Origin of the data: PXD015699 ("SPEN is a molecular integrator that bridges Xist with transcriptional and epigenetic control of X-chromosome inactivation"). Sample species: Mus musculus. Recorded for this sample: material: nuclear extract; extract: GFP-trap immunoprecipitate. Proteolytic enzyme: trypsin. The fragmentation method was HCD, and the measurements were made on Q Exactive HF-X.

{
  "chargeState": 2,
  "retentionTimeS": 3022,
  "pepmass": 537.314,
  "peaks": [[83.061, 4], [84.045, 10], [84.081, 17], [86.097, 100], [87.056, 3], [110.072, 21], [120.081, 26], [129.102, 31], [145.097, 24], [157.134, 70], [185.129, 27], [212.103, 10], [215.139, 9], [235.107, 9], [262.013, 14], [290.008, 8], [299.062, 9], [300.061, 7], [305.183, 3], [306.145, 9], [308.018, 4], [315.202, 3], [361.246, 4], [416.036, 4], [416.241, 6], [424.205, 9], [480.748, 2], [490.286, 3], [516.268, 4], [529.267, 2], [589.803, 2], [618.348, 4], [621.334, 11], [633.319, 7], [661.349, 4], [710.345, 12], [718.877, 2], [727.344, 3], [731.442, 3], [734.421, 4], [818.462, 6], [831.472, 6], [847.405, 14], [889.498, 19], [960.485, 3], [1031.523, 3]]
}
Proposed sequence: AIASLQELTK
Confidence in the match: 0.99
Modified residues: none
Theoretical neutral mass: 1072.6128 Da
Share of listed intensity explained: 54%
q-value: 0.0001
Protein: Protein NPAT (Npat, Q8BMA5)
Position in protein: 1195-1204
Precursor neutral mass: 1072.613 Da
Order not shown by the fragments: A1-I2, S4-L5, L8-K10
Peaks accounted for:
- 361.25: y3
- 490.29: y4
- 618.35: y5
- 818.46: y7
- 889.50: y8
- 185.13: b2
- 129.10: y1-H2O
- 157.13: a2
- 215.14: internal LT
- 84.05: Imm-E-H2O
- 84.08: Imm-K-NH3
- 86.10: Imm-L/I
Likely also present: ATGISFAIHGNFSGTK (3+), giving y3 305.18, y7 710.35, y8 847.41, y9 960.49, y10 1031.52